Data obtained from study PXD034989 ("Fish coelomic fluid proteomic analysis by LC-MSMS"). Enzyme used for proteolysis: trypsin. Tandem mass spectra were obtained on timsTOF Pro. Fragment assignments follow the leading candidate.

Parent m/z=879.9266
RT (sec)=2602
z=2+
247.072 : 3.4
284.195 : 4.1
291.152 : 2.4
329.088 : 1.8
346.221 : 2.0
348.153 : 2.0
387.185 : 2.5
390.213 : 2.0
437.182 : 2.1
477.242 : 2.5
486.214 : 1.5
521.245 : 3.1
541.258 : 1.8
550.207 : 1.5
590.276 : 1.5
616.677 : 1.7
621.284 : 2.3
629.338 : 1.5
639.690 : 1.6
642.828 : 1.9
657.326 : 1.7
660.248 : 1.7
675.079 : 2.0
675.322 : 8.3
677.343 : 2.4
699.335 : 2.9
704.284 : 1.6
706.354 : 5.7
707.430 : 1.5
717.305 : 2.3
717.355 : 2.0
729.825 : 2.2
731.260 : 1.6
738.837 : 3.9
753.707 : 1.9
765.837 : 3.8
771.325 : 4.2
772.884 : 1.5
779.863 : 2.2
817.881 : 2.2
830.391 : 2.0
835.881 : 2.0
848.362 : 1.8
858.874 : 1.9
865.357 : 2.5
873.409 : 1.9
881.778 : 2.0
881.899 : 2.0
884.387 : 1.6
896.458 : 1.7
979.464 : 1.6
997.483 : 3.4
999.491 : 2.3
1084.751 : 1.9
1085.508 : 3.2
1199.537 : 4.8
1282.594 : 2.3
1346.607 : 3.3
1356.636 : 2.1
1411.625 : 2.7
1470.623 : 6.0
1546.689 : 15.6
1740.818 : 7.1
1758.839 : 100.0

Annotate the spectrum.
390.213 y3 +WGK; 477.242 y4 +S; 706.354 y6 +TQ; 997.483 y9 +PGH; 1199.537 y11 +DS; 1346.607 y12 +F; 1546.689 y14 +AE; 830.391 y15 2+ +L; 284.195 b3 +VLA; 675.322 b6 +EFD; 1282.594 b12; 979.464 y9-H2O; 729.825 y13-NH3 2+; 657.326 b6-H2O; 1758.839 precursor; 348.153 int AEF; 521.245 int PGHTQ

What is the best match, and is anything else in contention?
VLAEFDSPGHTQSWGK
Confidence: firm